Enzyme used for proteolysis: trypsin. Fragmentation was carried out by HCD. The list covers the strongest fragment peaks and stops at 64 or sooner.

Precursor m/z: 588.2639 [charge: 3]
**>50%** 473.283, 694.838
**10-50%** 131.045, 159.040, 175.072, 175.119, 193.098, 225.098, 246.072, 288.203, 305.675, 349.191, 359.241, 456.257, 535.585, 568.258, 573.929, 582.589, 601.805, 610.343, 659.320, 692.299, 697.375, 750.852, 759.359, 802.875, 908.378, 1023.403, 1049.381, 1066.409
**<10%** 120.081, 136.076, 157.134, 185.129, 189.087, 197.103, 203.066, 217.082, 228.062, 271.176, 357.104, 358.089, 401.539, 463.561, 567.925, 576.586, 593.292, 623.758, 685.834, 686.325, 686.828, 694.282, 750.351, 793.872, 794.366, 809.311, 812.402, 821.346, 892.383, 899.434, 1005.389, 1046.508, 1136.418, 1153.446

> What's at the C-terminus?
Residue: arginine (R).

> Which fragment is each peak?
175.119 y1 +R, 288.203 y2 +L, 359.241 y3 +A, 473.283 y4 +N, 610.343 y5 +H, 305.675 y5++, 697.375 y6 +S, 349.191 y6++, 812.402 y7 +D, 899.434 y8 +S, 1046.508 y9 +F, 601.805 y10++ +R, 659.320 y11++ +D, 694.838 y12++ +A, 463.561 y12+++, 759.359 y13++ +E, 802.875 y14++ +S, 535.585 y14+++, 159.040 b1 +[+43.0058]-D, 246.072 b2 +S, 1066.409 b9, 1153.446 b10 +S, 271.176 y2-NH3, 456.257 y4-NH3, 593.292 y10-NH3++, 685.834 y12-H2O++, 686.325 y12-NH3++, 750.351 y13-H2O++, 750.852 y13-NH3++, 793.872 y14-H2O++, 794.366 y14-NH3++, 228.062 b2-H2O, 357.104 b3-H2O, 1049.381 b9-NH3, 1136.418 b10-NH3, 131.045 a1, 582.589 p-NH3+++, 157.134 internal-AL-CO, 175.072 internal-SD-CO, 185.129 internal-AL, 189.087 internal-SE-CO, 197.103 internal-SH-CO, 203.066 internal-SD, 217.082 internal-SE, 225.098 internal-SH, 120.081 imm F, 686.828 y12-NH3++ iso1

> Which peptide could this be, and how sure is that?
[+43.0058]-DSEADRFSDSHNALR
Match probability: 99%
Close rivals: none found